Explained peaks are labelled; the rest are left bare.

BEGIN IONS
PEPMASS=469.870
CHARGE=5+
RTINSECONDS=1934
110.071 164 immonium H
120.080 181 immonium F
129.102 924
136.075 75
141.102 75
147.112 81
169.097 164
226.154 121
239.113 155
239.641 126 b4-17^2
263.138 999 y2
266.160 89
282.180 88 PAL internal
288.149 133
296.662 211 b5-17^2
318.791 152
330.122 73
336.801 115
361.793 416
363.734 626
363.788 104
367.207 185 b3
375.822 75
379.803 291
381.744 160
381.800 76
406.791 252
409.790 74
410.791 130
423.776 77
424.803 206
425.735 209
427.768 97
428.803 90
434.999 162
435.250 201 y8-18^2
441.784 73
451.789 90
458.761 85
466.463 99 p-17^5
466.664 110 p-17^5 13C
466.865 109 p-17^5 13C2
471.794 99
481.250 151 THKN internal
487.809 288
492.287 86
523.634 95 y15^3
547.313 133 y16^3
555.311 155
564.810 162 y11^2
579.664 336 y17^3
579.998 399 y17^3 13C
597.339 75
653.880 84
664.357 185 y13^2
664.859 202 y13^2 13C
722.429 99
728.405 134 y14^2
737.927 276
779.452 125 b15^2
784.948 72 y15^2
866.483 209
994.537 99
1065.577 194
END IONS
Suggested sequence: KTHKNPALKAQSGPVRSGPKPF, probability 90%
Chemical formula: C105H173N33O28 | Theoretical neutral mass: 2344.3128 Da | Intensity explained: 39% | Cleavages seen: 9 of 21 | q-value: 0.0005 | From protein: Adenylyl cyclase-associated protein 1 (CAP1, Q01518) | Organism: Homo sapiens

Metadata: The specimen is from Homo sapiens. Recorded for this sample: material: tumor tissue; clinical group: clear cell renal cell carcinoma; extract: HLA class II peptides (Tü39 and L243 immunoprecipitation). No digest: the peptides were measured without adding a protease. These are HCD spectra acquired on LTQ Orbitrap.